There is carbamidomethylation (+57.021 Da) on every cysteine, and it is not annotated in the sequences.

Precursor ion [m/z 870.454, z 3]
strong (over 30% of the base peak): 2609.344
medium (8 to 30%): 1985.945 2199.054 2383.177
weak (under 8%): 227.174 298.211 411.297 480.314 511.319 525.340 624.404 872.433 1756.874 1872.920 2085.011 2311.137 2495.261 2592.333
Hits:
  IIAINVNDPEAEKFHDIDDVK(+86.04)K: 0.20
  IIAINVNDPEAEK(+86.04)FHDIDDVKK: 0.15
  anything else: 0.65
Peak labels, taking the likeliest candidate:
227.174 b2
298.211 b3
411.297 b4
525.340 b5
624.404 b6
1756.874 y14
1985.945 y16
2085.011 y17
2199.054 y18
2383.177 y20
2609.344 p

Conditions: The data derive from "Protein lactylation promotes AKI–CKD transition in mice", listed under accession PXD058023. The biological material was derived from Mus musculus. Sample conditions: material: kidney. Digestion was done with trypsin. Acquisition instrument: timsTOF Pro. Fragments with a clear isotope pattern were recalculated as singly charged ions.